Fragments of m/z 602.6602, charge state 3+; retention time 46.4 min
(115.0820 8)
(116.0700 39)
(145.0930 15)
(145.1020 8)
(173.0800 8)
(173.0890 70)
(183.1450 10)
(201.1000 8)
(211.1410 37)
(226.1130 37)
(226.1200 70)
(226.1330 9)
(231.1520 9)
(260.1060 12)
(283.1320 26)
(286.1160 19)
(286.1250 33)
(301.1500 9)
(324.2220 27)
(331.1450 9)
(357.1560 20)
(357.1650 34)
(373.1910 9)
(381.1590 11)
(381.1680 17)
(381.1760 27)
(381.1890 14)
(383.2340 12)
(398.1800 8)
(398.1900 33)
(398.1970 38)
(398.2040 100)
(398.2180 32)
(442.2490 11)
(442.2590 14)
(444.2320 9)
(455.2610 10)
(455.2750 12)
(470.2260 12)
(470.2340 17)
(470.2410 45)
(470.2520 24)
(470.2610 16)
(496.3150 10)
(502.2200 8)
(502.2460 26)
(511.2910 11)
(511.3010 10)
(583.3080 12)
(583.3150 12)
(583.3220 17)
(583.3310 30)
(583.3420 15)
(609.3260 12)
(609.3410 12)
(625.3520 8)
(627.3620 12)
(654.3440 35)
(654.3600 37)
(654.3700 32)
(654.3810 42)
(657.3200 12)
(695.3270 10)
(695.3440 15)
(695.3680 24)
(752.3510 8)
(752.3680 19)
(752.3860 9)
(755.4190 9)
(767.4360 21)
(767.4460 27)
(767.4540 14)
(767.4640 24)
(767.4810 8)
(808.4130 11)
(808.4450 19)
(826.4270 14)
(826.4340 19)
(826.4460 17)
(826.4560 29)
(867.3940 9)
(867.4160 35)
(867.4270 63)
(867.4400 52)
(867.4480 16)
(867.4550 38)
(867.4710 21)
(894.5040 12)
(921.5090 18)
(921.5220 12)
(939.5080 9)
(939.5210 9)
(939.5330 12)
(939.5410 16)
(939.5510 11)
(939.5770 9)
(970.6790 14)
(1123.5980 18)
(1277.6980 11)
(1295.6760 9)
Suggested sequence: ATPLLMQALPMGALPQGP
Confidence: 99%
Modified residues: none; Calculated monoisotopic mass: 1804.9579 Da; Precursor error: +0.5 ppm; Share of listed intensity explained: 33%; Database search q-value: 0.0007; From protein: HLA class II histocompatibility antigen gamma chain (CD74, P04233); Location: 110-127; Neutral mass: 1804.959 Da
Fragment matches: y1 = 116.0700 | y3 = 301.1500 | y4 = 398.2040 | y5 = 511.2910 | y9 = 867.4400 | b2 = 173.0890 | b4 = 383.2340 | b5 = 496.3150 | b6 = 627.3620 | b7 = 755.4190 | b8 = 826.4460 | b9 = 939.5330 | b13 = 1295.6760 | y4-NH3 = 381.1760 | b6-H2O = 609.3410 | b8-H2O = 808.4450 | b9-H2O = 921.5220 | b13-H2O = 1277.6980 | a2 = 145.0930 | int MGA = 260.1060 | int PMG = 286.1250 | int MQA = 331.1450 | int PMGA = 357.1560 | int LMQ = 373.1910 | int LMQA = 444.2320 | int PLLM = 455.2750 | int PMGAL = 470.2410 | int PLLMQ = 583.3310 | int PLLMQA = 654.3600

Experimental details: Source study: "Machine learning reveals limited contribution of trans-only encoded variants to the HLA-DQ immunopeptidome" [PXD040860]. Taxon: Homo sapiens. Experimental condition: run type: fraction series; strain: IHW09013; material: HLA-homozygous B lymphoblastoid cells; medium: RPMI with 15% fetal bovine serum and sodium pyruvate; extract: HLA-DQ-bound peptides (SPVL3 antibody affinity eluate); fraction: RP-HPLC fraction 27. No digest: the peptides were measured without adding a protease. Mass spectrometer: TripleTOF 5600.